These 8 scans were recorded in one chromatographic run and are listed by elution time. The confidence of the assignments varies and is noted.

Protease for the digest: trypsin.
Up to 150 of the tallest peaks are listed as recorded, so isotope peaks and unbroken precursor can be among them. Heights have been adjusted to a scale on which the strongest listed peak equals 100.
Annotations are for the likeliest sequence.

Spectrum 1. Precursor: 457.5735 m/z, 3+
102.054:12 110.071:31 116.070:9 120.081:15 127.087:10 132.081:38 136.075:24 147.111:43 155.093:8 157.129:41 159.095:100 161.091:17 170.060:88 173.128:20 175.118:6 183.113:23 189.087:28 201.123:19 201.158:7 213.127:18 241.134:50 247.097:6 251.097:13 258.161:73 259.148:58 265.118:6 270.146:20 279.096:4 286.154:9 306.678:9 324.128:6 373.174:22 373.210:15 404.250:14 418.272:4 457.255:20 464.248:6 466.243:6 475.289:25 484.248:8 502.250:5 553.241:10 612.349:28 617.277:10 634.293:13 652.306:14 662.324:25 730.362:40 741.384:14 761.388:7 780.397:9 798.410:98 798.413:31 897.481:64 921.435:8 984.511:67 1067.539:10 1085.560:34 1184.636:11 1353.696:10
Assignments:
102.054  E immonium
110.071  H immonium
147.111  y1
159.095  W immonium
161.091  internal TS-28
173.128  internal VT-28
183.113  internal VT-18
189.087  internal TS
201.123  internal VT
258.161  a2
286.154  b2
306.678  y6^2+
324.128  internal GEH
373.174  internal SVGE
404.250  y4
475.289  y5
484.248  y10-17^2+
612.349  y6
741.384  y7
780.397  y8-18
798.410  y8
897.481  y9
984.511  y10
1067.539  y11-18
1085.560  y11
1184.636  y12
Rank 1: WVTSVGEHAGTVK (near certain, 99%)
Molecular formula: C61H95N17O19; Backbone bonds with an ion: 10 of 12; Observed mass: 1369.699 Da

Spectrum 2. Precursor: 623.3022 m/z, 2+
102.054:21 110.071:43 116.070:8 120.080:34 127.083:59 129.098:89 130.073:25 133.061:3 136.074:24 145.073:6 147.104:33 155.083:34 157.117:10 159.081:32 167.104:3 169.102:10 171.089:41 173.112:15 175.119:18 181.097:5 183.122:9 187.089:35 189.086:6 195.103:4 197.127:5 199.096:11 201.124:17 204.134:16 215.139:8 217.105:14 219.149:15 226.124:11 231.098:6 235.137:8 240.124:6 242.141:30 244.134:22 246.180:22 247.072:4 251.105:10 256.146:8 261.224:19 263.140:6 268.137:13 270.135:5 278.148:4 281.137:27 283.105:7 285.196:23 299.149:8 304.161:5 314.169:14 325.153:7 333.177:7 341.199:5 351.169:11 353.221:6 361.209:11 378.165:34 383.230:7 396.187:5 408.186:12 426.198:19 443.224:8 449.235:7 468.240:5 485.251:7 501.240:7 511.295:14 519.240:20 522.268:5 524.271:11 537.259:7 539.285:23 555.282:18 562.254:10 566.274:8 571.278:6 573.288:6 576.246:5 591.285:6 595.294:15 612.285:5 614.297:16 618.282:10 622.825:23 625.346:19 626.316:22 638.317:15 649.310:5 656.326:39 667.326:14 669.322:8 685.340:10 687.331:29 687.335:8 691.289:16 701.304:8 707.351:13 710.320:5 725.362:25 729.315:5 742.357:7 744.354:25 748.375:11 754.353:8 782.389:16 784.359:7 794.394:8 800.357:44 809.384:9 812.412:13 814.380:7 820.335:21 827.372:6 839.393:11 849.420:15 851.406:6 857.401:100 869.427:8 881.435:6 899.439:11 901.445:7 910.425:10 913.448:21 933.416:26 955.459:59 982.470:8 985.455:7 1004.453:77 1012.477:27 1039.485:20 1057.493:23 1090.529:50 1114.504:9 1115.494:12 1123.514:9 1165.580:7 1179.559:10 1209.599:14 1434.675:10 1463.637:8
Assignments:
102.054  E immonium
175.119  y1
304.161  y2
614.297  precursor-18^2+
667.326  b6-17
691.289  y5
820.335  y6
933.416  y7
1004.453  y8
1114.504  y9-18
1115.494  y9-17
Rank 1: LQALEEEEER (very likely, 90%)
Molecular formula: C51H84N14O22; Backbone bonds with an ion: 6 of 9; Observed mass: 1244.590 Da

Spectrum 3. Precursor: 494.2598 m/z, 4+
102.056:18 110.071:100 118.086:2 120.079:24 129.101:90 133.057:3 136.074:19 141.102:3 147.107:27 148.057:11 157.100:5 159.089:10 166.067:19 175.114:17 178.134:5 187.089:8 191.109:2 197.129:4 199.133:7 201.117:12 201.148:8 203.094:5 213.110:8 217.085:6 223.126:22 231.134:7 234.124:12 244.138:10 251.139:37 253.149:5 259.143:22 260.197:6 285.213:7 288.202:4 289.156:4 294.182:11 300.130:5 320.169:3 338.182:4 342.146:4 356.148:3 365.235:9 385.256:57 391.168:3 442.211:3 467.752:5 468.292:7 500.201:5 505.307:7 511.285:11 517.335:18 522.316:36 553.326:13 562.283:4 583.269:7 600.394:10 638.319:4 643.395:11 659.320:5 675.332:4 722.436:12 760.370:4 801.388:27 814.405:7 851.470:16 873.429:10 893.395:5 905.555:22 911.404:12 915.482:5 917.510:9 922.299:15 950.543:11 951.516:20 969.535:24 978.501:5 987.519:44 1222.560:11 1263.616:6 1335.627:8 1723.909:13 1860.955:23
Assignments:
102.056  E immonium
110.071  H immonium
136.074  Y immonium
253.149  y4-17^2+
288.202  y2
320.169  b3-18
338.182  b3
385.256  y3
522.316  y4
562.283  b10^2+
722.436  y6
851.470  y7
893.395  b8-18
911.404  b8
950.543  y8
987.519  precursor^2+
1335.627  b12-18
1723.909  y15
1860.955  y16
Rank 1: LHSYEGHSLVETVHPIR (near certain, 99%)
Molecular formula: C88H136N26O26; Backbone bonds with an ion: 10 of 16; Observed mass: 1973.010 Da

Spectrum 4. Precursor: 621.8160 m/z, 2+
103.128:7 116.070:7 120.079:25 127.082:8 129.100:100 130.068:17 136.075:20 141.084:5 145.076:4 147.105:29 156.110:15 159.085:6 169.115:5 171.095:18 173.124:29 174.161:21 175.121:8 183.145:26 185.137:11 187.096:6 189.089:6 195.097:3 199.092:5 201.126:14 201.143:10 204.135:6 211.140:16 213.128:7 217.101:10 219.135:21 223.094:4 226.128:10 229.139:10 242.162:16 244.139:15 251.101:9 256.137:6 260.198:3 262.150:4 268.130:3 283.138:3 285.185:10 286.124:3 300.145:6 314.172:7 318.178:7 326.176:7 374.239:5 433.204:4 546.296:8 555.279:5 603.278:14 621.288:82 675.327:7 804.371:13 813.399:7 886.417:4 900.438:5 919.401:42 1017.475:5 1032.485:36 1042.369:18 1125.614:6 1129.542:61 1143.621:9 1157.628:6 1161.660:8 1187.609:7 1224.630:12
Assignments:
211.140  b2
260.198  y2
374.239  y3
546.296  y5
675.327  y6
804.371  y7
919.401  y8
1032.485  y9
1129.542  y10
Rank 1: IPLDEEGDNIK (near certain, 99%)
Molecular formula: C53H87N13O21; Backbone bonds with an ion: 8 of 10; Observed mass: 1241.617 Da

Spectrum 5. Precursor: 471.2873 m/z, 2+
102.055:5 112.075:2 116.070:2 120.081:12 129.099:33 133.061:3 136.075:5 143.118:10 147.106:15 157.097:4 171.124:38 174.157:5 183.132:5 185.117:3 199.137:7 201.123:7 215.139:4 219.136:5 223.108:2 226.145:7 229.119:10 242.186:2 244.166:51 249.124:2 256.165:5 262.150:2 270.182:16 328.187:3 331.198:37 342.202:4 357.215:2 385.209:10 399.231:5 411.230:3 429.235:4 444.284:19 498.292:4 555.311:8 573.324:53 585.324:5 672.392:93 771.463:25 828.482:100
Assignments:
102.055  E immonium
143.118  a2
157.097  internal GV
201.123  internal IS
229.119  internal VE
242.186  a3
244.166  y2
256.165  internal GVV
270.182  b3
328.187  y6-17^2+
331.198  y3
342.202  internal VEI
385.209  internal GVVE
429.235  internal VEIS
444.284  y4
498.292  b5
555.311  y5-18
573.324  y5
672.392  y6
771.463  y7
828.482  y8
Rank 1: LGVVEISPK (likely, 80%); else IGVVEISPK (long shot, 20%)
The I/L forms fit the peaks equally well.
Observed mass: 940.560 Da

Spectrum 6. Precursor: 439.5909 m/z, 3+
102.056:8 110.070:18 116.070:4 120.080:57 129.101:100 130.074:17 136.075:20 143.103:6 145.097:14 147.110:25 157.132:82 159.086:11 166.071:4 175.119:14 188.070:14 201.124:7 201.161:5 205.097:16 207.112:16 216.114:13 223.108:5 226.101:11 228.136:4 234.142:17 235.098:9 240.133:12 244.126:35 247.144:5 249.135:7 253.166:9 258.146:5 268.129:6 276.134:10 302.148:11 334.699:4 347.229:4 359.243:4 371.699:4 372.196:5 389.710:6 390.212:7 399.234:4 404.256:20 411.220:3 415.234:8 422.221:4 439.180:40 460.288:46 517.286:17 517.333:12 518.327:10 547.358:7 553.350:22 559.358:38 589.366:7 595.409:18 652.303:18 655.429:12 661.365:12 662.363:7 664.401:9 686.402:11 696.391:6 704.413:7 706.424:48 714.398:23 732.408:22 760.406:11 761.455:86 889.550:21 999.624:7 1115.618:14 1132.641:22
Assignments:
102.056  E immonium
120.080  F immonium
129.101  y1-18
157.132  a2
234.142  y2
240.133  internal GLS-18
258.146  internal GLS
347.229  y3
415.234  internal PFIG
517.333  y5
664.401  y6
761.455  y7
889.550  y8
1115.618  y10-17
1132.641  y10
Rank 1: ALNEKPFIGLSK (near certain, 99%)
Molecular formula: C61H101N15O17; Backbone bonds with an ion: 7 of 11; Observed mass: 1315.751 Da

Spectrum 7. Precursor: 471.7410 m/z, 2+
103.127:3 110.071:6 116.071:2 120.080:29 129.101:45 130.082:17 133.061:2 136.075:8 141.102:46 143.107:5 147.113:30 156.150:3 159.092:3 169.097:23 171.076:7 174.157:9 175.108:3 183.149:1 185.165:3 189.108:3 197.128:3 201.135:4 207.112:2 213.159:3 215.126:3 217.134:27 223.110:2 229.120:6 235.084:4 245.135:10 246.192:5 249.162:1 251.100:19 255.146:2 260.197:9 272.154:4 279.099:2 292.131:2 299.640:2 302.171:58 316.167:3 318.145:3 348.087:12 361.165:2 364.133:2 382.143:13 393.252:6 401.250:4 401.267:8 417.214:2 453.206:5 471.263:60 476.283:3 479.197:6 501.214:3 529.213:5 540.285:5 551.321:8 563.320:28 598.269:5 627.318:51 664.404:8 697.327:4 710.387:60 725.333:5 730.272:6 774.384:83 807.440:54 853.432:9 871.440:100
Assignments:
120.080  F immonium
129.101  y1-18
141.102  a2
147.113  y1
169.097  b2
316.167  b3
364.133  internal FSM[Oxidation]-18
382.143  internal FSM[Oxidation]
393.252  y3
479.197  internal PFSM[Oxidation]
529.213  internal FSM[Oxidation]F
540.285  y4
563.320  y5-64
627.318  y5
710.387  y6-64
725.333  internal PFSM[Oxidation]FV
774.384  y6
807.440  y7-64
853.432  y7-18
871.440  y7
Rank 1: APFSM[Oxidation]FVK (near certain, 99%)
Molecular formula: C45H67N9O11S; Backbone bonds with an ion: 6 of 7; Observed mass: 941.467 Da

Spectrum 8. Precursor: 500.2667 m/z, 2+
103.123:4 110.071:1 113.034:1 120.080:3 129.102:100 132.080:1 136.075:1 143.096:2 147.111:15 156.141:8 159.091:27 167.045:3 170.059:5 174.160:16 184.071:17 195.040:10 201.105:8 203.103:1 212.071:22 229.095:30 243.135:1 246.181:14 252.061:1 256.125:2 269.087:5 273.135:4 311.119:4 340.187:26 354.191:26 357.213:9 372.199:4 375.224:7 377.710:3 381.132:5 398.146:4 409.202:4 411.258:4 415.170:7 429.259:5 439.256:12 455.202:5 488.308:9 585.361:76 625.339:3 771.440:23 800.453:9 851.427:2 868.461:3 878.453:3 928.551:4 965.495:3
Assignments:
129.102  y1-18
147.111  y1
159.091  W immonium
229.095  b2
243.135  internal LE
246.181  y2
340.187  internal PLE
357.213  y3-18
375.224  y3
377.710  y6-17^2+
398.146  b3-17
415.170  b3
439.256  internal PLEV
488.308  y4
585.361  y5
771.440  y6
868.461  y7-17
Rank 1: NNWPLEVK (near certain, 99%)
Molecular formula: C46H70N12O13; Backbone bonds with an ion: 6 of 7; Observed mass: 998.519 Da